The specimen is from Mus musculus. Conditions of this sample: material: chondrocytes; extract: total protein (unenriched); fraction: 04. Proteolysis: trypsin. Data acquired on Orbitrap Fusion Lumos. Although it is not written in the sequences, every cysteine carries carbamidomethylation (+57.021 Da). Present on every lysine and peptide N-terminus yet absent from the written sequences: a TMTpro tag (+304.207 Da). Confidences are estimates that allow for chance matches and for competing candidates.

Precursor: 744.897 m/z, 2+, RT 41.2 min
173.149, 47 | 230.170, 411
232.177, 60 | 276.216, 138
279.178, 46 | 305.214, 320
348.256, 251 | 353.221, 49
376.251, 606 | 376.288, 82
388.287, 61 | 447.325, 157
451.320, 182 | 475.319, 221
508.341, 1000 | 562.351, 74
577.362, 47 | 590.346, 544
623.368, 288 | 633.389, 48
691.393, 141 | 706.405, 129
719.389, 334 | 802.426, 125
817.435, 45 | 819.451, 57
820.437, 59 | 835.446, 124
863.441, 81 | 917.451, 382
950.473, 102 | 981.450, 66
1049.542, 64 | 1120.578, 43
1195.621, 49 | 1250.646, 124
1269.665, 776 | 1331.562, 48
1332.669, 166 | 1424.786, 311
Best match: AVDEM[Oxidation]N[Deamidated]GK
Conf.: 99%
Modified residues: oxidation on M5 and deamidation on N6; Matched intensity: 65%; Cleavages seen: 7 of 7; Neutral mass: 1487.779 Da
Peak assignments: 305.214 [whole tag], 348.256 [a1], 376.251 [b1], 447.325 [a2], 451.320 [y1], 475.319 [b2], 508.341 [y2], 562.351 [a3], 590.346 [b3], 623.368 [y3], 691.393 [a4], 706.405 [y4-CH4SO], 719.389 [b4], 802.426 [b5-CH4SO], 835.446 [y5-CH4SO], 917.451 [b6-CH4SO], 950.473 [y6-CH4SO], 981.450 [b6], 1049.542 [y7-CH4SO]